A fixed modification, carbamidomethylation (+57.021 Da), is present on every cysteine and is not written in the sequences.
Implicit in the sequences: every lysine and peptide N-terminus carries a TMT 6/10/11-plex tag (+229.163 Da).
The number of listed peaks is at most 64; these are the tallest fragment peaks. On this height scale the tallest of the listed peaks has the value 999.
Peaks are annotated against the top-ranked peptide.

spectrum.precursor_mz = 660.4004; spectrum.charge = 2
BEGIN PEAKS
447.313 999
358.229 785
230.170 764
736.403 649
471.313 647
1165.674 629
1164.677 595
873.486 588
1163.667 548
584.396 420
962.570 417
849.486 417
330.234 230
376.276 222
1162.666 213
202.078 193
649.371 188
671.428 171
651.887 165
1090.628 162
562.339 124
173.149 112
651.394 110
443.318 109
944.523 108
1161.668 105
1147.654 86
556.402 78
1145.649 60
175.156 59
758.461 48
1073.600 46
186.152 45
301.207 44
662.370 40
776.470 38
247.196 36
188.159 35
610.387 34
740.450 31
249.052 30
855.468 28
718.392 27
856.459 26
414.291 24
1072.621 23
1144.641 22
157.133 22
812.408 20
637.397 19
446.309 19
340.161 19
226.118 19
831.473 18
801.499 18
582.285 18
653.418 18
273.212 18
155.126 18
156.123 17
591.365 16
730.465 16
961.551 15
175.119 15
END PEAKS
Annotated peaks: 376.28 (y1+ +K), 447.31 (y2+ +A), 562.34 (y3+ +N[Deamidated]), 649.37 (y4+ +S), 736.40 (y5+ +S), 849.49 (y6+ +I), 962.57 (y7+ +L), 358.23 (b1+ +Q), 471.31 (b2+ +L), 584.40 (b3+ +I), 671.43 (b4+ +S), 758.46 (b5+ +S), 873.49 (b6+ +N[Deamidated]), 944.52 (b7+ +A), 718.39 (y5-H2O+), 831.47 (y6-H2O+), 653.42 (b4-H2O+), 740.45 (b5-H2O+), 856.46 (b6-NH3+), 330.23 (a1+), 443.32 (a2+), 556.40 (a3+), 730.47 (a5+), 651.39 (p-H2O++), 651.89 (p-NH3++), 230.17 (cleaved tag)
Proposed peptide: QLISSN[Deamidated]AK (very high, 99%)
Calculated monoisotopic mass: 1318.7862 Da
Mass error: +0.0 ppm
Matched intensity: 68%
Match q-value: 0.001
Precursor neutral mass: 1318.786 Da
Stretches of unproven order: none

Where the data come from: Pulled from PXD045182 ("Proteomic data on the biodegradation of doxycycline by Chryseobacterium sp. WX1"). This sample is of Chryseobacterium sp. P567 origin. Sample conditions: strain: WX1; material: cells; time: 24 h; medium: doxycycline degradation medium. Digestion was done with trypsin. Fragmentation by HCD; spectra measured on Orbitrap Exploris 480.